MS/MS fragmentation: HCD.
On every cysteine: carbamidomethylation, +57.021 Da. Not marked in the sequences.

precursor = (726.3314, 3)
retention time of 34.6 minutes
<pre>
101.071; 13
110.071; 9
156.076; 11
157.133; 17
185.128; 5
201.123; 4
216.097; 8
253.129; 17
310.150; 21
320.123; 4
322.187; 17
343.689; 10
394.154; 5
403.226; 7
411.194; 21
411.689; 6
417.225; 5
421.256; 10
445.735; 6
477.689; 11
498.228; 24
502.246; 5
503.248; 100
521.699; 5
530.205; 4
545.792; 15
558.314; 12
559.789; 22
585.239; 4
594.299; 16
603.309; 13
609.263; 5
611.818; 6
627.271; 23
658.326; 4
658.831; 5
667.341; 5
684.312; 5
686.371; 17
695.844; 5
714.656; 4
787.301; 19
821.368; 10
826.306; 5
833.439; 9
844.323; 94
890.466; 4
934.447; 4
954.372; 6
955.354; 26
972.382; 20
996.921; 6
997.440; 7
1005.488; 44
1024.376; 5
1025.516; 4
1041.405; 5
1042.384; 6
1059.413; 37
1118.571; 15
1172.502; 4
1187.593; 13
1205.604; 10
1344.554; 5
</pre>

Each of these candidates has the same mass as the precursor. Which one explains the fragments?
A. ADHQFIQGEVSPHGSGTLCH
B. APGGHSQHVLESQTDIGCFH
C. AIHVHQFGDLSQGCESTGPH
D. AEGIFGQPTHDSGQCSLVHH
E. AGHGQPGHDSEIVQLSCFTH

Answer: C (AIHVHQFGDLSQGCESTGPH).

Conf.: very strong, 99%
Ions assigned: 156.076 -> y1, 253.129 -> y2, 310.150 -> y3, 411.194 -> y4, 498.228 -> y5, 627.271 -> y6, 787.301 -> y7, 394.154 -> y7 2+, 844.323 -> y8, 972.382 -> y9, 1059.413 -> y10, 530.205 -> y10 2+, 1172.502 -> y11, 1344.554 -> y13, 996.921 -> y18 2+, 185.128 -> b2, 322.187 -> b3, 421.256 -> b4, 558.314 -> b5, 686.371 -> b6, 343.689 -> b6 2+, 833.439 -> b7, 417.225 -> b7 2+, 890.466 -> b8, 445.735 -> b8 2+, 1005.488 -> b9, 503.248 -> b9 2+, 1118.571 -> b10, 559.789 -> b10 2+, 1205.604 -> b11, 603.309 -> b11 2+, 667.341 -> b12 2+, 695.844 -> b13 2+, 609.263 -> y6-H2O, 826.306 -> y8-H2O, 954.372 -> y9-H2O, 955.354 -> y9-NH3, 477.689 -> y9-H2O 2+, 1041.405 -> y10-H2O, 1042.384 -> y10-NH3, 521.699 -> y10-NH3 2+, 1187.593 -> b11-H2O, 594.299 -> b11-H2O 2+, 658.326 -> b12-H2O 2+, 157.133 -> a2, 201.123 -> internal LS, 216.097 -> internal SQ, 320.123 -> internal FGD, 101.071 -> Q immonium, 110.071 -> H immonium, 658.831 -> b12-H2O 2+ iso1